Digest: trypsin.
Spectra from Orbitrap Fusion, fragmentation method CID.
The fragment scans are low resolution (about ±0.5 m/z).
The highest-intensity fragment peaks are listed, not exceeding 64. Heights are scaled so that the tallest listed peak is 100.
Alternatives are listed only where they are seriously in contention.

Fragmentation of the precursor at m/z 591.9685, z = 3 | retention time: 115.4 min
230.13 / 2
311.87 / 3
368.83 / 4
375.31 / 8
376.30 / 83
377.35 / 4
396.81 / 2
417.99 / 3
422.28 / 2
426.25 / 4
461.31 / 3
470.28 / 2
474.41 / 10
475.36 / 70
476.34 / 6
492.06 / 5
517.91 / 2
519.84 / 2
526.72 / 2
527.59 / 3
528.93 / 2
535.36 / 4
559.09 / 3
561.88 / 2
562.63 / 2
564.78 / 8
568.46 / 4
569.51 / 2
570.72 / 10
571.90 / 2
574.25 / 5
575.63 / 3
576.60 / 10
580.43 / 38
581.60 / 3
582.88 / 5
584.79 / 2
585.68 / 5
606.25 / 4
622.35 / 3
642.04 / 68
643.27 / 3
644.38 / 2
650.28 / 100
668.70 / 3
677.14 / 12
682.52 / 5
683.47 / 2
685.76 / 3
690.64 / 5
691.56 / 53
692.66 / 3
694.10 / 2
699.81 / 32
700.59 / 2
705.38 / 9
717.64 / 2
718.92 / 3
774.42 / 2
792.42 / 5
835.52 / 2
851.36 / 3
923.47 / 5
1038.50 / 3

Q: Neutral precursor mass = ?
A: 1772.884 Da. Working: subtract the proton mass 1.00728 from the m/z, then multiply by 3.

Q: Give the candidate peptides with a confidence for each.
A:
1. (+229.16)-FDVNSMDNM(+15.99)VK(+229.16) 0.98

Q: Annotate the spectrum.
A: 376.30 [y1], 426.25 [y5²⁺], 474.41 [b2-H2O], 475.36 [y2], 476.34 [y2+i], 519.84 [b7²⁺], 535.36 [y7²⁺], 576.60 [b8²⁺], 622.35 [y3], 642.04 [y9²⁺], 650.28 [b9²⁺], 699.81 [b10²⁺ or y10²⁺], 705.38 [b4], 774.42 [b5-H2O], 792.42 [b5], 923.47 [b6], 1038.50 [b7]

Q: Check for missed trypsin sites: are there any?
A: None were missed.

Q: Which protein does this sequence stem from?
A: Nucleolar protein 56 (PAPYR_10545, A0ABQ8UBD6), residues 974 to 984.